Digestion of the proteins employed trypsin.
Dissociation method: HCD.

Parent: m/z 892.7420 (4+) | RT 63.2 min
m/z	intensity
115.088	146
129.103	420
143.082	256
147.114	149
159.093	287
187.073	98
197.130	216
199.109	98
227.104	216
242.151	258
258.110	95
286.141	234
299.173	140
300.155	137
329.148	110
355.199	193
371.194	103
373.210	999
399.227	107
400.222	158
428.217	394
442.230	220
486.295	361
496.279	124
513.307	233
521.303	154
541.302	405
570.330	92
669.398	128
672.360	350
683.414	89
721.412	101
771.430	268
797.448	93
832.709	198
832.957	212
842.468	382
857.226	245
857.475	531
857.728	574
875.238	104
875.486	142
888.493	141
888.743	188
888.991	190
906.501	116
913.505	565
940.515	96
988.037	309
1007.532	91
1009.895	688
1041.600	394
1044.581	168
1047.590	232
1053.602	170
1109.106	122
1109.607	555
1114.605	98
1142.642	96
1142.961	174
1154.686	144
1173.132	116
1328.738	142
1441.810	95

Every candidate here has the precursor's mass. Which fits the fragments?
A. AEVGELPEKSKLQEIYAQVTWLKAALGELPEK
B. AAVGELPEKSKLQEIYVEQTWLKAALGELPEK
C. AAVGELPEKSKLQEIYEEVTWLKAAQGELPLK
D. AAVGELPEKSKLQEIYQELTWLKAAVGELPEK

(D)

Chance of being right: 99%
Annotated peaks: 115.088 = a2, 129.103 = y1-H2O, 143.082 = b2, 147.114 = y1, 159.093 = Imm-W, 187.073 = int(GE), 199.109 = int(PE-CO), 227.104 = int(PE), 242.151 = b3, 258.110 = int(QE), 286.141 = int(VGE), 299.173 = b4, 300.155 = int(GEL), 355.199 = y3-H2O, 371.194 = int(LQE), 373.210 = y3, 399.227 = int(VGEL), 400.222 = a5, 428.217 = b5, 442.230 = int(PEKS), 486.295 = y4, 513.307 = a6, 521.303 = y10++, 541.302 = b6, 570.330 = int(PEKSK), 672.360 = y6, 683.414 = int(PEKSKL), 721.412 = y13++, 771.430 = y7, 797.448 = b15++, 842.468 = y8, 857.226 = y30++++, 857.475 = y30++++ iso1, 857.728 = y30++++ iso2, 888.493 = parent-NH3++++, 888.743 = parent-NH3++++ iso1, 888.991 = parent-NH3++++ iso2, 906.501 = y16++, 913.505 = y9, 988.037 = y17++, 1007.532 = b18++, 1009.895 = y26+++, 1041.600 = y10, 1044.581 = y18++, 1047.590 = y27+++, 1109.106 = y19++, 1109.607 = y29+++, 1114.605 = b20++, 1154.686 = y11, 1173.132 = y20++, 1441.810 = y13